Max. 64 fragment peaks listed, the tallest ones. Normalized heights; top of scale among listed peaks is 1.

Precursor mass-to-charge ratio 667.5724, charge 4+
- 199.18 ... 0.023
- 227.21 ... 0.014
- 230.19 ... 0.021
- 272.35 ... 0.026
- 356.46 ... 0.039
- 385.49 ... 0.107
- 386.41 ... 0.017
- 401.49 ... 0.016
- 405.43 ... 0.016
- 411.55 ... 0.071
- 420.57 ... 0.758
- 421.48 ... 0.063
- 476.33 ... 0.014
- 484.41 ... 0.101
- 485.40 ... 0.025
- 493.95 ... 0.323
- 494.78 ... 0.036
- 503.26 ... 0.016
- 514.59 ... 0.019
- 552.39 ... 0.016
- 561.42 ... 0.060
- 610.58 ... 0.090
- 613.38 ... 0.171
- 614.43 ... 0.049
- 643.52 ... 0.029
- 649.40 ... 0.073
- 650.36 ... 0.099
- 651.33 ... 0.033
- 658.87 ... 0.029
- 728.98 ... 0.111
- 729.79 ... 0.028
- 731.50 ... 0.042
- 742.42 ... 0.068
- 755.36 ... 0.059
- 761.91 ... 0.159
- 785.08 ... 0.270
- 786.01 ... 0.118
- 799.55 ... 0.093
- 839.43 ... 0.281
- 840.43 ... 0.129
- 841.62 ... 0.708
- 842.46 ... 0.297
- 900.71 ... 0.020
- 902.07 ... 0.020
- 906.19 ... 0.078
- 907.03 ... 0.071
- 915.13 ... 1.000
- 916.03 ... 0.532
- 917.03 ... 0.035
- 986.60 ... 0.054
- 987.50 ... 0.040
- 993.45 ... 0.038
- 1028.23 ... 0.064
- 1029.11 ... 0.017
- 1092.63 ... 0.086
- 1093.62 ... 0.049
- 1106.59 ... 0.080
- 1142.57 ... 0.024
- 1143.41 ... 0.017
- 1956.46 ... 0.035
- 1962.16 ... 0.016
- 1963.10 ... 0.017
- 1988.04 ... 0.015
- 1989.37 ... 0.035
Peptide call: AWM[Oxidation]APQDQPHENFIFPEEVLPR
ID confidence: 85%
PTMs: oxidation on M3
Elemental formula: C122H175N31O35S
Calculated mass: 2666.2588 Da
Precursor mass error: +0.7 ppm
Bonds covered: 9 of 21
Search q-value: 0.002
Taxon: Synechocystis sp.
Residues the ladder does not order: A1-M3, P5-F13, V19-L20, P21-R22
Fragment matches:
- 199.18 ... 0.023 (?)
- 227.21 ... 0.014 (?)
- 230.19 ... 0.021 (a2)
- 272.35 ... 0.026 (y2)
- 356.46 ... 0.039 (?)
- 385.49 ... 0.107 (?)
- 386.41 ... 0.017 (?)
- 401.49 ... 0.016 (?)
- 405.43 ... 0.016 (?)
- 411.55 ... 0.071 (?)
- 420.57 ... 0.758 (y7++)
- 421.48 ... 0.063 (?)
- 476.33 ... 0.014 (?)
- 484.41 ... 0.101 (y4)
- 485.40 ... 0.025 (y4 13C)
- 493.95 ... 0.323 (y8++)
- 494.78 ... 0.036 (?)
- 503.26 ... 0.016 (?)
- 514.59 ... 0.019 (?)
- 552.39 ... 0.016 (?)
- 561.42 ... 0.060 (?)
- 610.58 ... 0.090 (?)
- 613.38 ... 0.171 (y5)
- 614.43 ... 0.049 (y5 13C)
- 643.52 ... 0.029 (?)
- 649.40 ... 0.073 (?)
- 650.36 ... 0.099 (y16-H2O+++)
- 651.33 ... 0.033 (?)
- 658.87 ... 0.029 (?)
- 728.98 ... 0.111 (?)
- 729.79 ... 0.028 (?)
- 731.50 ... 0.042 (y18+++)
- 742.42 ... 0.068 (y6)
- 755.36 ... 0.059 (y19+++)
- 761.91 ... 0.159 (?)
- 785.08 ... 0.270 (b13++)
- 786.01 ... 0.118 (?)
- 799.55 ... 0.093 (?)
- 839.43 ... 0.281 (y7)
- 840.43 ... 0.129 (y7 13C)
- 841.62 ... 0.708 (b14++)
- 842.46 ... 0.297 (?)
- 900.71 ... 0.020 (?)
- 902.07 ... 0.020 (?)
- 906.19 ... 0.078 (?)
- 907.03 ... 0.071 (?)
- 915.13 ... 1.000 (b15++)
- 916.03 ... 0.532 (?)
- 917.03 ... 0.035 (?)
- 986.60 ... 0.054 (y8)
- 987.50 ... 0.040 (y8 13C)
- 993.45 ... 0.038 (?)
- 1028.23 ... 0.064 (b17++)
- 1029.11 ... 0.017 (?)
- 1092.63 ... 0.086 (b18++)
- 1093.62 ... 0.049 (?)
- 1106.59 ... 0.080 (?)
- 1142.57 ... 0.024 (?)
- 1143.41 ... 0.017 (?)
- 1956.46 ... 0.035 (?)
- 1962.16 ... 0.016 (?)
- 1963.10 ... 0.017 (?)
- 1988.04 ... 0.015 (?)
- 1989.37 ... 0.035 (?)

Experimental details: Taxon: Synechocystis sp. PCC 6803. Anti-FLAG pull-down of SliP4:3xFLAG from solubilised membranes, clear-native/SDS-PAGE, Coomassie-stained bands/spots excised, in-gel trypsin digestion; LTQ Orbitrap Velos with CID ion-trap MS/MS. Protease for the digest: trypsin. The mass spectrometer was LTQ Orbitrap Velos. MS2 resolution: low (0.5 m/z tolerance).